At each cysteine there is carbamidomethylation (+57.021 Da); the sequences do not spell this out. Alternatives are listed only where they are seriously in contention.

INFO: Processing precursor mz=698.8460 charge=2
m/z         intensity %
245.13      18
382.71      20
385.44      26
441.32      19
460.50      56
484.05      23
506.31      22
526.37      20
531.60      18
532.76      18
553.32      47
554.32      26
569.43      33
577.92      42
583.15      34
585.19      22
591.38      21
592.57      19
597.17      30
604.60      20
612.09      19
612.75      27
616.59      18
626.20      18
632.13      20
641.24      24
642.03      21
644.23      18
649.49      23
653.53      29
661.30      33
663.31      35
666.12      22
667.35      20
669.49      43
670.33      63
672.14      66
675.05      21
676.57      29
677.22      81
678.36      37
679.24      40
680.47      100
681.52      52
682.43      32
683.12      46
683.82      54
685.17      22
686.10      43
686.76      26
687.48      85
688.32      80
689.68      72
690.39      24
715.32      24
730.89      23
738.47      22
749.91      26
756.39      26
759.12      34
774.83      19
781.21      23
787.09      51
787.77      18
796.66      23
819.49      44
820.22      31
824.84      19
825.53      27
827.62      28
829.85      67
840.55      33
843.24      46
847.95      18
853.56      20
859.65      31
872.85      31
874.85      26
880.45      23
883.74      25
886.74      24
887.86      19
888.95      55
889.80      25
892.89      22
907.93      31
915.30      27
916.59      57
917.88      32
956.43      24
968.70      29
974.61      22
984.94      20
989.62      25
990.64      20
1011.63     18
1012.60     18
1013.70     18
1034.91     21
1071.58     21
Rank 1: VLLDISADSTFES
Est. probability: 90%
Lower-ranked matches: nothing close
Intensity explained: 10%; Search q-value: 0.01; Protein's organism: Trypanosoma brucei; Measured neutral mass: 1395.677 Da; Order not fixed by the main ion series: V1-L3, S9-S13
What each peak is: 689.68 [precursor-18(2+)], 843.24 [y8], 827.62 [b8], 756.39 [y7], 641.24 [b6], 956.43 [y9], 685.17 [y6], 1071.58 [y10], 526.37 [a5], 441.32 [b4]

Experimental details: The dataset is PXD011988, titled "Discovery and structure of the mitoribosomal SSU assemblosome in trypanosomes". Taxonomy: Trypanosoma brucei brucei TREU927. Protein digestion was performed with trypsin. Note that the instrument was LTQ Orbitrap Elite. Expect fragment mass errors of up to 0.5 m/z.